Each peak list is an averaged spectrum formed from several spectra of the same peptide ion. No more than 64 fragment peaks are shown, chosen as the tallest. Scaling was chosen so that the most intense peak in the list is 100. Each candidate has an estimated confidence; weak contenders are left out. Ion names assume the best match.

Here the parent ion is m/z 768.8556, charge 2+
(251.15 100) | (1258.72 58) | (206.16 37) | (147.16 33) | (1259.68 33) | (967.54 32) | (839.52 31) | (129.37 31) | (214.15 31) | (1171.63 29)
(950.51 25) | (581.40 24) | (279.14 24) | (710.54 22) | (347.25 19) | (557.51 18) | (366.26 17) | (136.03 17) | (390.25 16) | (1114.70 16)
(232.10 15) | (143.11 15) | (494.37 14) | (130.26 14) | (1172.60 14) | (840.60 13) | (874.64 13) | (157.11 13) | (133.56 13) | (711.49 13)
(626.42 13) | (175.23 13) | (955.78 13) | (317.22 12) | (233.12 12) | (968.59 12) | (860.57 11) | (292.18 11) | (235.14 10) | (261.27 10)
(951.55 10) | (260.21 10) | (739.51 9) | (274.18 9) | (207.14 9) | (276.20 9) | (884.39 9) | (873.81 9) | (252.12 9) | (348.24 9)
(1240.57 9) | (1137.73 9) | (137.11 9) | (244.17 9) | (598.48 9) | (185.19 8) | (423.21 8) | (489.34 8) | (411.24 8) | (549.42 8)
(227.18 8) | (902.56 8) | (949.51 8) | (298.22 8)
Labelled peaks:
* 147.16 = y1
* 260.21 = y2
* 347.25 = y3
* 494.37 = y4
* 581.40 = y5
* 710.54 = y6
* 839.52 = y7
* 967.54 = y8
* 1114.70 = y9
* 1171.63 = y10
* 1258.72 = y11
* 279.14 = b2
* 366.26 = b3
* 423.21 = b4
* 411.24 = y7-H2O 2+
* 949.51 = y8-H2O
* 950.51 = y8-NH3
* 261.27 = b2-H2O
* 251.15 = a2
* 711.49 = y6 13C
* 840.60 = y7 13C
* 951.55 = y8-NH3 13C
* 968.59 = y8 13C
* 1172.60 = y10 13C
* 1259.68 = y11 13C
Match: MFSGFQEESFSIK
How sure: 99%
Calculated mass: 1535.6966 Da
Share of listed intensity explained: 54%

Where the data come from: Origin (species): Zea mays. The data were collected using HCD fragmentation. Low-resolution MS/MS; allow 0.5 m/z on fragment masses.